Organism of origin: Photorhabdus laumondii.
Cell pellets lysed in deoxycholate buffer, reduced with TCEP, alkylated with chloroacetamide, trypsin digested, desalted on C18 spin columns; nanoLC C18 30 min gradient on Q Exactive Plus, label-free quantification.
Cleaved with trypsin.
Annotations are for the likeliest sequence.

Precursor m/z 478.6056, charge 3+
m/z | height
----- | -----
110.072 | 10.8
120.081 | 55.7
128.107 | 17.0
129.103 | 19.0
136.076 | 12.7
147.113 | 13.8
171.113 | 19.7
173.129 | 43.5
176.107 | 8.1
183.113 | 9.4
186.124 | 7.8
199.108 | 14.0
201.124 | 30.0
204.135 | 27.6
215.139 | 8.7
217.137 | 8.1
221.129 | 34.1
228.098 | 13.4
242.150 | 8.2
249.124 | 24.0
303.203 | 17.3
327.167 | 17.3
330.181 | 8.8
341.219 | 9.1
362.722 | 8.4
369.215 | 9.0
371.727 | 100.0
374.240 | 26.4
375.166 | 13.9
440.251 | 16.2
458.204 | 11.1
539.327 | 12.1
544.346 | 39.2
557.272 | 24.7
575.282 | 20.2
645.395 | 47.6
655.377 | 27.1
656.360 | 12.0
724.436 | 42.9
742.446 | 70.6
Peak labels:
- 120.081: imm(F)
- 129.103: y1-H2O
- 147.113: y1
- 171.113: int GI
- 173.129: a2
- 183.113: b2-H2O
- 186.124: y2-H2O
- 199.108: int PT
- 201.124: b2
- 204.135: y2
- 221.129: int TF-CO
- 242.150: int GIA
- 249.124: int TF
- 303.203: y3
- 330.181: b3-H2O
- 341.219: int GIAV
- 362.722: y8-H2O++
- 369.215: int PTGI
- 371.727: y8++
- 374.240: y4
- 440.251: int PTGIA
- 539.327: int PTGIAV
- 544.346: y6
- 575.282: b6-H2O
- 645.395: y7
- 724.436: y8-H2O
- 742.446: y8
Sequence: VTFTGSVPTGIAVGK (0.99)
Precursor error: +1.7 ppm; Bond coverage: 8 of 14; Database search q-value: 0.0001; Protein: Aldehyde dehydrogenase family protein (GPY51_15610, A0A6L9JTV6); Species: Photorhabdus laumondii; Precursor neutral mass: 1432.795 Da; Residues the ladder does not order: V1-T2, F3-V7, G10-I11